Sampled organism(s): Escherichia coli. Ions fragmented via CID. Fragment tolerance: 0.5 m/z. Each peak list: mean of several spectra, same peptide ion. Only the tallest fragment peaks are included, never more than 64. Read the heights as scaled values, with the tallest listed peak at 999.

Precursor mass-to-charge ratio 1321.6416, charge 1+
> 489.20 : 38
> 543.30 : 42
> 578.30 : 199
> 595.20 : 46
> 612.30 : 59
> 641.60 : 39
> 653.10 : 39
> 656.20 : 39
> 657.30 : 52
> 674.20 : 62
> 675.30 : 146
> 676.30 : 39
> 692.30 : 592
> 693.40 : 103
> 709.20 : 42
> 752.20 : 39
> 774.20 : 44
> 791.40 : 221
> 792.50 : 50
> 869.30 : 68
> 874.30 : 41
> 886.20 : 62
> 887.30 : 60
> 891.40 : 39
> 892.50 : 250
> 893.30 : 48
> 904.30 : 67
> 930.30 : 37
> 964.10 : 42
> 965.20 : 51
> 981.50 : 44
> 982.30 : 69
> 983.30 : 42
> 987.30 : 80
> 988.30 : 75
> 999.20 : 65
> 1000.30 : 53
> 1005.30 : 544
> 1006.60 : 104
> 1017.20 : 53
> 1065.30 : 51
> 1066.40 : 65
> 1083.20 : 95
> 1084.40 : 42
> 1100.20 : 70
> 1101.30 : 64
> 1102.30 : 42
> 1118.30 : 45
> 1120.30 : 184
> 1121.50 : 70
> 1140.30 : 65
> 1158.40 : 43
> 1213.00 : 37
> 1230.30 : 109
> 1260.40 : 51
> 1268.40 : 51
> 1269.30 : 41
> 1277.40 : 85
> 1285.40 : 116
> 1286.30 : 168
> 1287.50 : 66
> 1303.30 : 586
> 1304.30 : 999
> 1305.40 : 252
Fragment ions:
578.30  y(5)
692.30  y(6) +N
791.40  y(7) +V
892.50  y(8) +T
675.30  y(6)-NH3
612.30  b(6)-H2O
676.30  y(6)-NH3 isotope
693.40  y(6) isotope
792.50  y(7) isotope
First choice: SNDLTVNC[Carbamidomethyl]LTGK (confidence 0.99)
Mods: carbamidomethylation on C8
Theoretical neutral mass: 1320.6344 Da
Intensity explained: 23%
Backbone bonds with an ion: 4 of 11
Source protein: Large ribosomal subunit assembly factor BipA (bipA, P0DTT0)
Protein positions: 530-541
Protein's organism: Escherichia coli